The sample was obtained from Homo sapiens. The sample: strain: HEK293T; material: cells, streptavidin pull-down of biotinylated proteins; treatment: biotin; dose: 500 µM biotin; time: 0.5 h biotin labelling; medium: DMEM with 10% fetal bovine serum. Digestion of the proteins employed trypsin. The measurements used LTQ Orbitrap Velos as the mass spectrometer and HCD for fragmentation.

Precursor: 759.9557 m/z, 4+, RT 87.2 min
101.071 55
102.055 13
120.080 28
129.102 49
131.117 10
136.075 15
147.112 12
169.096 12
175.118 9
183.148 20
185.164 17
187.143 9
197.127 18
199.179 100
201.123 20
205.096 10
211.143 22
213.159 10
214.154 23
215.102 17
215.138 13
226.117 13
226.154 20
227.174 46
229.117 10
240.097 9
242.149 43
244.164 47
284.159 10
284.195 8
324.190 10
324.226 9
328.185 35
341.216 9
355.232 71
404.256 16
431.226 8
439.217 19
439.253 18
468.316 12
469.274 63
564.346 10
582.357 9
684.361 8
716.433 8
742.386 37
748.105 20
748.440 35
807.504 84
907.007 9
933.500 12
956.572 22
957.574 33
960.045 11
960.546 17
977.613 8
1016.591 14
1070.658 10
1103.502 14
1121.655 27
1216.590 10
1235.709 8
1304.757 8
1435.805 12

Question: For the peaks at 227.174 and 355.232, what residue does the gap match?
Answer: Observed difference: 128.058. Matching residue: glutamine (Q). Residue mass: 128.059.

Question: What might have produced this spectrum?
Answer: LLQLVDLPLLDSLLKQQEAVPKIPQPK
Certainty: 99%

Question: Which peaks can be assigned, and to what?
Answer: 101.07 Imm-Q, 102.06 Imm-E, 129.10 y1-H2O+, 147.11 y1+, 183.15 int. LP-CO, 185.16 int. LV-CO, 197.13 int. VP, 199.18 a2+, 201.12 int. SL, 211.14 int. LP, 213.16 int. LV, 214.15 int. LQ-CO, 215.10 int. VD, 226.12 int. PQ, 226.15 y2-H2O+, 227.17 b2+, 229.12 int. DL, 242.15 int. LQ, 244.16 y2+, 324.23 int. LPL, 328.19 int. LVD, 341.22 int. QLV, 355.23 b3+, 404.26 y7++, 439.25 int. DLPL, 468.32 b4+, 469.27 y4+, 564.35 int. PKIPQ, 582.36 y5+, 748.11 y20+++, 748.44 y20+++ isotope, 807.50 y7+, 960.05 y17++, 960.55 y17++ isotope, 977.61 y9+, 1016.59 y18++, 1121.66 y20++, 1235.71 y22++

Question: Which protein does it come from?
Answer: DEP domain-containing protein 7 (DEPDC7, Q96QD5), residues 211 to 237.

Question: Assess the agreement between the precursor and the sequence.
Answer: By calculation the m/z is 759.9572, which means an error of -2.0 ppm.

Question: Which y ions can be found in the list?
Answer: y1, y2, y4, y5, y7, y9, y17, y18, y20 and y22.

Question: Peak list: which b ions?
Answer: b2, b3 and b4.